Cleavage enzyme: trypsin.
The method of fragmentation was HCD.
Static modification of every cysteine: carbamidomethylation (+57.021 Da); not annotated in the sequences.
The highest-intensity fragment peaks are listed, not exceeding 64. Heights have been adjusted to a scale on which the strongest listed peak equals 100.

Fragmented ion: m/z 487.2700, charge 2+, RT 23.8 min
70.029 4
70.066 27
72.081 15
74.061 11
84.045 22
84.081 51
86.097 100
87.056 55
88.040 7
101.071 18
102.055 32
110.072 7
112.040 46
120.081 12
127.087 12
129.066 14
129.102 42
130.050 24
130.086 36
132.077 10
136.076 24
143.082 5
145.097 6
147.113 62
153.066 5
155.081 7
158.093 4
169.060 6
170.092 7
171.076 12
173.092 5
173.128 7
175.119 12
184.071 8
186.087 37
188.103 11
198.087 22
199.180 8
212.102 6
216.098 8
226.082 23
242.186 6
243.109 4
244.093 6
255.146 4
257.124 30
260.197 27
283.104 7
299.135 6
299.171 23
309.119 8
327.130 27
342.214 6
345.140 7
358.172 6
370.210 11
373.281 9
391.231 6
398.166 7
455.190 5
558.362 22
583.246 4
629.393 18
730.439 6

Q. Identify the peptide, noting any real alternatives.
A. [+42.0106]-SNTAGQIIK, 0.99

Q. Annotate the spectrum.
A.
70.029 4 unassigned
70.066 27 unassigned
72.081 15 unassigned
74.061 11 imm. T
84.045 22 imm. Q-NH3
84.081 51 imm. K-NH3
86.097 100 imm. L/I
87.056 55 imm. N
88.040 7 unassigned
101.071 18 imm. Q
102.055 32 a(1)
110.072 7 unassigned
112.040 46 unassigned
120.081 12 unassigned
127.087 12 unassigned
129.066 14 unassigned
129.102 42 y(1)-H2O
130.050 24 b(1)
130.086 36 y(1)-NH3
132.077 10 unassigned
136.076 24 unassigned
143.082 5 unassigned
145.097 6 unassigned
147.113 62 y(1)
153.066 5 unassigned
155.081 7 unassigned
158.093 4 unassigned
169.060 6 unassigned
170.092 7 unassigned
171.076 12 unassigned
173.092 5 unassigned
173.128 7 unassigned
175.119 12 unassigned
184.071 8 unassigned
186.087 37 unassigned
188.103 11 unassigned
198.087 22 unassigned
199.180 8 unassigned
212.102 6 unassigned
216.098 8 a(2)
226.082 23 b(2)-H2O
242.186 6 y(2)-H2O
243.109 4 unassigned
244.093 6 b(2)
255.146 4 unassigned
257.124 30 int. AGQ
260.197 27 y(2)
283.104 7 unassigned
299.135 6 unassigned
299.171 23 int. GQI
309.119 8 unassigned
327.130 27 b(3)-H2O
342.214 6 unassigned
345.140 7 b(3)
358.172 6 int. TAGQ
370.210 11 int. AGQI
373.281 9 y(3)
391.231 6 unassigned
398.166 7 b(4)-H2O
455.190 5 b(5)-H2O
558.362 22 y(5)
583.246 4 b(6)-H2O
629.393 18 y(6)
730.439 6 y(7)

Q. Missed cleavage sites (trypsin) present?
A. None were missed.

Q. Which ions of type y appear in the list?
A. y1, y2, y3, y5, y6 and y7.